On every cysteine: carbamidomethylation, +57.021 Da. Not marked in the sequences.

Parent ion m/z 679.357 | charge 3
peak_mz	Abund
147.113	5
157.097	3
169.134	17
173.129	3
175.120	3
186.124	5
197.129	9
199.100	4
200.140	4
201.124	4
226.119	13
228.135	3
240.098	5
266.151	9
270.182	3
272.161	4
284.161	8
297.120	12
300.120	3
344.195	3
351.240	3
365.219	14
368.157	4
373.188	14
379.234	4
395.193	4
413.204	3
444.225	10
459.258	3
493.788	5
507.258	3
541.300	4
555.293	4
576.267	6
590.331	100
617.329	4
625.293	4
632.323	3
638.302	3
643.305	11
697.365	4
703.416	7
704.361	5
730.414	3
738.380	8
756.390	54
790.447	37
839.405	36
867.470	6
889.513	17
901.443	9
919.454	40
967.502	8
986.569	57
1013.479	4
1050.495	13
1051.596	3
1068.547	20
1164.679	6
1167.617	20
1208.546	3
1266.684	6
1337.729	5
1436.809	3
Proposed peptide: GSAKPDSIYMPVSIPQFAK
Match probability: 99%
Other candidates: nothing close
Modifications: none
Molecular formula: C93H146N22O27S
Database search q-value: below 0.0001
Measured neutral mass: 2035.049 Da
Residues whose order the peaks leave open: G1-K4, P5-S7, P15-Q16, F17-A18
Annotated peaks: y1 147.113, internal PV-CO 169.134, internal PV 197.129, y2-H2O 200.140, y2-NH3 201.124, internal PQ 226.119, internal PVS-H2O 266.151, internal PVS 284.161, internal PDS 300.120, b4 344.195, y3 365.219, internal PQF 373.188, internal PDSI 413.204, internal PQFA 444.225, y9 2+ 493.788, internal PDSIY 576.267, y5 590.331, b7-H2O 625.293, y11-NH3 2+ 632.323, b7 643.305, y6 703.416, b8-H2O 738.380, b8 756.390, y7 790.447, y8 889.513, b9-H2O 901.443, b9 919.454, y9 986.569, b10 1050.495

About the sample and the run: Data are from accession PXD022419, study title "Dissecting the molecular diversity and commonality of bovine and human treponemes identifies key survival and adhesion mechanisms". Sample conditions: organism: Treponema phagedenis; material: cell pellet. The proteins had been digested by trypsin. Instrument for these spectra: Q Exactive.